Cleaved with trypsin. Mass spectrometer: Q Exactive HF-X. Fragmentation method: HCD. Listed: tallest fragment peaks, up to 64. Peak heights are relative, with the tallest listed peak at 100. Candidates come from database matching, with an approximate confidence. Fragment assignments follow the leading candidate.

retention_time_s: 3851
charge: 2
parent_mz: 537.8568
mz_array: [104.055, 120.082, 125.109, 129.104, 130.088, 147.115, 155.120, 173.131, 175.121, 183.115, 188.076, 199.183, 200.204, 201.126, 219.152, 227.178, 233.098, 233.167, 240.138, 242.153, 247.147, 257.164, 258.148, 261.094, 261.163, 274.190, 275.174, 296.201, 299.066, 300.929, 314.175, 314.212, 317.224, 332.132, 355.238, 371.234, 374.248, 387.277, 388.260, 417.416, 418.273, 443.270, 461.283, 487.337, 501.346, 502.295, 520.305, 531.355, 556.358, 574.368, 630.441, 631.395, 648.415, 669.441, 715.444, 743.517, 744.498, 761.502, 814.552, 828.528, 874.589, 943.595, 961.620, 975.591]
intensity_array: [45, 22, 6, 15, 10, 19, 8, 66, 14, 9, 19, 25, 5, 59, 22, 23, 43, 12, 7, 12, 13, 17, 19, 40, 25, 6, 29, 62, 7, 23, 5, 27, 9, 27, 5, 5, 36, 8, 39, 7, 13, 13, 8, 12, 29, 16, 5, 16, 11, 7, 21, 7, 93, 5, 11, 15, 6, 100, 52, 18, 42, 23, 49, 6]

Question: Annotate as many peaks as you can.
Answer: 147.115 = y1 +K, 275.174 = y2 +Q, 388.260 = y3 +L, 501.346 = y4 +L, 648.415 = y5 +F, 761.502 = y6 +L, 874.589 = y7 +I, 961.620 = y8 +S, 201.126 = b2 +LS, 314.212 = b3 +I, 574.368 = b5 +LF, 129.104 = y1-H2O, 130.088 = y1-NH3, 257.164 = y2-H2O, 258.148 = y2-NH3, 371.234 = y3-NH3, 631.395 = y5-NH3, 183.115 = b2-H2O, 296.201 = b3-H2O, 556.358 = b5-H2O, 669.441 = b6-H2O, 173.131 = a2, 199.183 = internal-IL-CO, 227.178 = internal-IL, 233.167 = internal-LF-CO, 242.153 = internal-LQ, 261.163 = internal-LF, 355.238 = internal-LLQ, 374.248 = internal-ILF, 461.283 = internal-SILF, 487.337 = internal-ILFL, 120.082 = immonium F

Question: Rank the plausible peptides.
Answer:
#1 LSILFLLQK (99%)
Probable second peptide in the scan: MEALVLTGIK, charge 2, m/z 537.82; its peaks: 261.094 = b2, 317.224 = y3, 332.132 = b3, 418.273 = y4, 531.355 = y5, 743.517 = y7, 814.552 = y8, 943.595 = y9